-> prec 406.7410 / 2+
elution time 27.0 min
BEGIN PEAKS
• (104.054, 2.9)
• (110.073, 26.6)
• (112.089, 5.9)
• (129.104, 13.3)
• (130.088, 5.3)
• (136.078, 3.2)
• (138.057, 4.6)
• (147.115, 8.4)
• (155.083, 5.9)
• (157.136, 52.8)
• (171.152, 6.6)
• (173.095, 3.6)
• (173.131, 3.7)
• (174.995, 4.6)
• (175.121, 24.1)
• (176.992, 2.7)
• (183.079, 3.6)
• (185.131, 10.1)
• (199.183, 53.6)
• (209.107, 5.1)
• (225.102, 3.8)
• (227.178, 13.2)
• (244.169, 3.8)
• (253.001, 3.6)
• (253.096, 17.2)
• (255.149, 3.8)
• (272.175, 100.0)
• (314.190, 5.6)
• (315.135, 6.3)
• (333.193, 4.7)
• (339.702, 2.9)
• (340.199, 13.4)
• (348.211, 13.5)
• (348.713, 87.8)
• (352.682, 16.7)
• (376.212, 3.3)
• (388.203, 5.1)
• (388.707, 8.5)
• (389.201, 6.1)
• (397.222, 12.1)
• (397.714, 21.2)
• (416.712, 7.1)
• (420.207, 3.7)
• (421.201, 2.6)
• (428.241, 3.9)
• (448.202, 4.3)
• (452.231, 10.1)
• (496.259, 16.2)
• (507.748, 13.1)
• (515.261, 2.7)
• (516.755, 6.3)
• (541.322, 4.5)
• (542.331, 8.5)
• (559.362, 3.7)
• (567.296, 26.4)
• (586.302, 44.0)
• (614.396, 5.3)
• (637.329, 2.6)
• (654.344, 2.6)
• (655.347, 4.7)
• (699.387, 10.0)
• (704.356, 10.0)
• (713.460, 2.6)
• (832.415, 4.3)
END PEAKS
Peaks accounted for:
y2	272.175
a2	199.183
y5	586.302
y1	175.121
b2	227.178
y6	699.387
internal-AQD	315.135
immonium R-NH3	112.089
y2-NH3	255.149
y4	515.261
Proposed peptide: IIAQDPR - 98%
Precursor mass error: +15.1 ppm
Explained intensity: 33%
Cleavages seen: 5 of 6
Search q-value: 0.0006
From protein: GNAT family N-acetyltransferase (RAK27_05800, A0AAW9JS96)
Residues the ladder does not order: Q4-D5
Likely co-fragmented peptide: AIEAGAHAYASR (3+, m/z 406.21): b2 185.131, y3 333.193, y4 496.259, y5 567.296, y6 704.356, y8 832.415

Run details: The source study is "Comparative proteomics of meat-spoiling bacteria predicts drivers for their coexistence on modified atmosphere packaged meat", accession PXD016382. Sample conditions: material: bacterial cells; medium: meat simulation medium; time: exponential growth phase. For digestion, trypsin was used. The spectra come from Q Exactive HF-X, and fragmentation was by HCD.